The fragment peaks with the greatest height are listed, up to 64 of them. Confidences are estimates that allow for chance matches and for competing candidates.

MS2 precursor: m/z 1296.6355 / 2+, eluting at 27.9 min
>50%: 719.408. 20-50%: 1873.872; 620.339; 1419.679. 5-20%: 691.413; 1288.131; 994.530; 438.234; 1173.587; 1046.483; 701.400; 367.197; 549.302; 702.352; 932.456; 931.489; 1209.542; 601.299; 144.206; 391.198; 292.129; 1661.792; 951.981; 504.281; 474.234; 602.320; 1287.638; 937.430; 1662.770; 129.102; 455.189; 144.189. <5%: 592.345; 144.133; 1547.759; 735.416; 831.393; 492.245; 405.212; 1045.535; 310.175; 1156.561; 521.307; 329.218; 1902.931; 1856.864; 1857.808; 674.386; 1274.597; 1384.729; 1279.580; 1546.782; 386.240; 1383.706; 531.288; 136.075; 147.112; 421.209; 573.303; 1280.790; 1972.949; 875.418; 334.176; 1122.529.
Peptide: KSIGYAVPDNQPLYNTETYAGYK
Certainty: 99%
Calculated monoisotopic mass: 2591.2544 Da
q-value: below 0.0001
Protein's organism: Akkermansia muciniphila
Measured neutral mass: 2591.256 Da
Stretches of unproven order: K1-I3, P8-D9, P12-L13, N15-T16
Peak labels:
b7: 719.408
y16: 1873.872
b6: 620.339
y12: 1419.679
a7: 691.413
parent-17^2+: 1288.131
y4: 438.234
b11: 1173.587
y9: 1046.483
b7-18: 701.400
y3: 367.197
b5: 549.302
y6: 702.352
b9: 931.489
y10: 1209.542
y5: 601.299
internal-LYN: 391.198
internal-GYA: 292.129
y14: 1661.792
parent-18^2+: 1287.638
y16^2+: 937.430
y1-18: 129.102
internal-PDNQ: 455.189
a6: 592.345
y7: 831.393
internal-LYNT: 492.245
internal-IGYA: 405.212
b10: 1045.535
y2: 310.175
b11-17: 1156.561
a5: 521.307
b3: 329.218
b14: 1546.782
b4: 386.240
b5-18: 531.288
imm Y: 136.075
y1: 147.112
y4-17: 421.209
y17: 1972.949
internal-IGY: 334.176

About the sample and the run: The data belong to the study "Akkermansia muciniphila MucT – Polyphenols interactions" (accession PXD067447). organism=Akkermansia muciniphila ATCC BAA-835. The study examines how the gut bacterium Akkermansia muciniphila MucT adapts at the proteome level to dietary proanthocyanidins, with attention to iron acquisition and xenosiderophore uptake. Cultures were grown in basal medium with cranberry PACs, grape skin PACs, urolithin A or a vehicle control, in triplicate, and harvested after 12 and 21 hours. Recorded for this sample: strain: MucT (ATCC BAA-835); material: cells; medium: basal medium; treatment: vehicle control; time: 21 h. Digestion protease: trypsin. For these measurements the instrument was Orbitrap Exploris 480 and fragmentation was done by HCD.